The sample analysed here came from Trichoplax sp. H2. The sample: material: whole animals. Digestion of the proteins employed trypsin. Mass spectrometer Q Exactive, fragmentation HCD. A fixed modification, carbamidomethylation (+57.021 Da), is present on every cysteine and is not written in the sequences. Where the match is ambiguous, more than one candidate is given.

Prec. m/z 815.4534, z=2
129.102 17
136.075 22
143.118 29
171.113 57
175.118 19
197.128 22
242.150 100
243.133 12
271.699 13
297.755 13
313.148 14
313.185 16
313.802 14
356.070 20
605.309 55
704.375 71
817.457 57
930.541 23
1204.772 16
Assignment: AVAASTAQLLVACQVK
ID confidence: 0.90
Could also be: -
Elemental formula: C70H124N20O22S
Mass error: +0.2 ppm
Intensity explained: 72%
Bond coverage: 7 of 15
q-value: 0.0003
From protein: FERM domain-containing protein (TRIADDRAFT_19795, B3RHY4)
Measured neutral mass: 1628.892 Da
Order not shown by the fragments: A1-V2, S5-Q8, A12-K16
Identified fragments:
y(1)-18 129.102
a(2) 143.118
b(2) 171.113
b(3) 242.150
b(4) 313.185
y(5) 605.309
y(6) 704.375
y(7) 817.457
y(8) 930.541